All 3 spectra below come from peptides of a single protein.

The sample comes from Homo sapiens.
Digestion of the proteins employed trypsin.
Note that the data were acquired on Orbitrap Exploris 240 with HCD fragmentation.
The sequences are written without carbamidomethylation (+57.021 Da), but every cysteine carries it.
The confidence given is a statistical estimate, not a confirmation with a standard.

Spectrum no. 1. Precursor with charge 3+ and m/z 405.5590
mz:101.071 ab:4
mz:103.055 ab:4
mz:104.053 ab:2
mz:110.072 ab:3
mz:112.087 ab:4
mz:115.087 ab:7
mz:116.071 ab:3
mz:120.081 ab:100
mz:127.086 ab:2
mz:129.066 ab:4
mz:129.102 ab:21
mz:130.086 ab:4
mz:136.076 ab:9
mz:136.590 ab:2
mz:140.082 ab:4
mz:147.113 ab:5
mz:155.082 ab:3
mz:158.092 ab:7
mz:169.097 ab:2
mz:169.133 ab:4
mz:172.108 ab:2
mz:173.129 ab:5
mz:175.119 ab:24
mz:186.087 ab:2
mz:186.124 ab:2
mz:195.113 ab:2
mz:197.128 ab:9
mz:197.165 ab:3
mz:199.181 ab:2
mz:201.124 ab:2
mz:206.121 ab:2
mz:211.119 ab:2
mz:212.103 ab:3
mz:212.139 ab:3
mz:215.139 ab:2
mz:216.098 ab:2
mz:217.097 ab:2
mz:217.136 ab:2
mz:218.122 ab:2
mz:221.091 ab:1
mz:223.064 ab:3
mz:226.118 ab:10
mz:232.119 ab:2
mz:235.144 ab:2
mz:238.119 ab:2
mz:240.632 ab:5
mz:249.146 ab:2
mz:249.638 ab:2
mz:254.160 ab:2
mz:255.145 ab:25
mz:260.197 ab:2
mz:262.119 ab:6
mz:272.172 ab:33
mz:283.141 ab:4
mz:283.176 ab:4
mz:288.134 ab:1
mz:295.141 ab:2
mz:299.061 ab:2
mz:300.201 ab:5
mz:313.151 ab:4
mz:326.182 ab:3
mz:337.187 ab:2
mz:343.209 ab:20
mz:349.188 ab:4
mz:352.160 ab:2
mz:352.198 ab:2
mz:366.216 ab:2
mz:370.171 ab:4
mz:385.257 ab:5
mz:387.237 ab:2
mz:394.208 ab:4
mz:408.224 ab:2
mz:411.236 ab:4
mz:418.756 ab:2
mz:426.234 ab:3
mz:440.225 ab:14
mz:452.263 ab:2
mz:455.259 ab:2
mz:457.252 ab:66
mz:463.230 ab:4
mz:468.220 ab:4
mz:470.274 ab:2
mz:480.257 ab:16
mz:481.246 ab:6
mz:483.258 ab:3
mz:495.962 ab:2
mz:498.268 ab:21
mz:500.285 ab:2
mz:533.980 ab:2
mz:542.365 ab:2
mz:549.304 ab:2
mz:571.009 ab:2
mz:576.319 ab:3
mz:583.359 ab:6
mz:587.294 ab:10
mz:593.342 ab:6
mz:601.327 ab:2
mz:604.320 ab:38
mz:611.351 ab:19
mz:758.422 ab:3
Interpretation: KGPQSLFNAPR
How sure: secure, 99%
Assignments:
- y1+, 175.119
- y2+, 272.172
- y2++, 136.590
- y3+, 343.209
- y3++, 172.108
- y4+, 457.252
- y5+, 604.320
- b2+, 186.124
- b3+, 283.176
- b4+, 411.236
- b4++, 206.121
- b5+, 498.268
- b5++, 249.638
- b6+, 611.351
- b7+, 758.422
- y1-NH3+, 158.092
- y2-H2O+, 254.160
- y2-NH3+, 255.145
- y3-NH3+, 326.182
- y4-NH3+, 440.225
- y5-NH3+, 587.294
- b2-NH3+, 169.097
- b4-NH3+, 394.208
- b5-H2O+, 480.257
- b5-H2O++, 240.632
- b6-H2O+, 593.342
- a5+, 470.274
- a6+, 583.359
- internal GP-CO, 127.086
- internal GP, 155.082
- internal SL-CO, 173.129
- internal NA, 186.087
- internal SL, 201.124
- internal QS, 216.098
- internal PQ, 226.118
- internal FN, 262.119
- internal GPQ, 283.141
- internal PQS-H2O, 295.141
- internal PQS, 313.151
- internal GPQS, 370.171
- internal PQSL, 426.234
- imm. Q, 101.071
- imm. R-NH3, 112.087
- imm. F, 120.081

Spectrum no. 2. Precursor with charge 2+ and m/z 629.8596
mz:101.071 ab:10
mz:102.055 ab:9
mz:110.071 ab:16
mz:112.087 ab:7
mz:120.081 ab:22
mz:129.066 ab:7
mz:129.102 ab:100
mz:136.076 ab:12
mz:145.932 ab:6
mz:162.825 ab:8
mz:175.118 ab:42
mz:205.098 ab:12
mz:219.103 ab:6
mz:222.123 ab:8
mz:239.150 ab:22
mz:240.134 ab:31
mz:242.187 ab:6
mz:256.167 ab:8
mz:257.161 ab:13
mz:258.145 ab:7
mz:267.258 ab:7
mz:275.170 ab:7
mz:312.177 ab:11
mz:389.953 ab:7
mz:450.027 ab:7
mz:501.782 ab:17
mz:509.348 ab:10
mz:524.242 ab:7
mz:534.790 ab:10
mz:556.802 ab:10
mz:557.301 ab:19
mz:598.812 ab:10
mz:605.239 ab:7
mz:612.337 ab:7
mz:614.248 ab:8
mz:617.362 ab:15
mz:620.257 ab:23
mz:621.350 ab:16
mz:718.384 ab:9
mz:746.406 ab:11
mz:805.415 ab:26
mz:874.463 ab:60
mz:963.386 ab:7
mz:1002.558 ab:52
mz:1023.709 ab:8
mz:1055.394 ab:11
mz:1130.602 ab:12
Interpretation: KQKGAETELVR
How sure: secure, 99%
Assignments:
- y1+, 175.118
- y5+, 617.362
- y6+, 746.406
- y8+, 874.463
- y9+, 1002.558
- y9++, 501.782
- b2+, 257.161
- y10-H2O++, 556.802
- y10-NH3++, 557.301
- b2-H2O+, 239.150
- b2-NH3+, 240.134
- precursor-NH3++, 621.350
- internal GA, 129.066
- imm. Q, 101.071
- imm. E, 102.055
- imm. R-NH3, 112.087

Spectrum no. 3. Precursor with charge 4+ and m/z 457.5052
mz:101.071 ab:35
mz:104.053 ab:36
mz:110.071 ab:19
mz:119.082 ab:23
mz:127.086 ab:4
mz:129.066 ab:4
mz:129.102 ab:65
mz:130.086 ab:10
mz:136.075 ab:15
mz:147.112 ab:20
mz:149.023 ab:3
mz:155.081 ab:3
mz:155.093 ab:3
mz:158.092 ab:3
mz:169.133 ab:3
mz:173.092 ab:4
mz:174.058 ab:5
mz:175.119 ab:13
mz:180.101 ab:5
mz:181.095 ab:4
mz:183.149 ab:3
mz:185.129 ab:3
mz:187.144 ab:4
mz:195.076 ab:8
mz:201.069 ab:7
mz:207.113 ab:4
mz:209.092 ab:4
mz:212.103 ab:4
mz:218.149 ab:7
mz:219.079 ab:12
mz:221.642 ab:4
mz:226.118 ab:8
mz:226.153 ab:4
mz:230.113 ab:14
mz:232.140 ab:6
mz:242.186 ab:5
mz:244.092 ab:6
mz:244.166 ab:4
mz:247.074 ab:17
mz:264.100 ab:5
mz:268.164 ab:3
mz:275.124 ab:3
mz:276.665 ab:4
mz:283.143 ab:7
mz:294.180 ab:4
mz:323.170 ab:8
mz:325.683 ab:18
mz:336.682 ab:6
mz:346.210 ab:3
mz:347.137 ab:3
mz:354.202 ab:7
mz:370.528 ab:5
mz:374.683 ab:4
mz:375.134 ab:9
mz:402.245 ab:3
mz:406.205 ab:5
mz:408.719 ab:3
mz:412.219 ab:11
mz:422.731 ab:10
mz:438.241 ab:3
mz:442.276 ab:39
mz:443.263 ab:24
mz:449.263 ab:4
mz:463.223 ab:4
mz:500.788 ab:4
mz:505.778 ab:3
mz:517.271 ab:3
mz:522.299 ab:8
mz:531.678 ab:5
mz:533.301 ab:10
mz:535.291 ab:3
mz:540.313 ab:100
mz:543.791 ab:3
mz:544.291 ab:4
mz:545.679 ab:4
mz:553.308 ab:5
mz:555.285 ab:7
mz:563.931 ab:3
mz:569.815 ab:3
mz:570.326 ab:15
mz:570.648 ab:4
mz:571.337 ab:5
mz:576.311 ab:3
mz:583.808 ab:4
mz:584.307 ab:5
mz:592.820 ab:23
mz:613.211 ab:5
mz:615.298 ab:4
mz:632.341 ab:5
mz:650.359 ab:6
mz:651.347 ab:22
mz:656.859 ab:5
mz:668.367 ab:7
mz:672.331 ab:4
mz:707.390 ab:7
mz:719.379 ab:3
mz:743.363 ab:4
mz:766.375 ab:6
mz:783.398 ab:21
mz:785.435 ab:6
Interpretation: TQATLKPKDHHQPLGR
How sure: secure, 99%
Assignments:
- y1+, 175.119
- y2+, 232.140
- y4+, 442.276
- y4++, 221.642
- y5+, 570.326
- y6+, 707.390
- y6++, 354.202
- y7++, 422.731
- y9++, 544.291
- y10++, 592.820
- y11++, 656.859
- y11+++, 438.241
- y14+++, 533.301
- b2+, 230.113
- y1-NH3+, 158.092
- y5-NH3+, 553.308
- y9-H2O++, 535.291
- y10-H2O++, 583.808
- y10-NH3++, 584.307
- b2-H2O+, 212.103
- b3-H2O+, 283.143
- internal PLG, 268.164
- internal PKDHH, 615.298
- imm. Q, 101.071
- imm. H, 110.071

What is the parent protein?
28S rRNA (cytosine(4447)-C(5))-methyltransferase (NOP2, P46087).

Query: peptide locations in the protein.
KQKGAETELVR (20-30), KGPQSLFNAPR (92-102), TQATLKPKDHHQPLGR (736-751).

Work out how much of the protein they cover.
38 of the 812 residues, or 5%.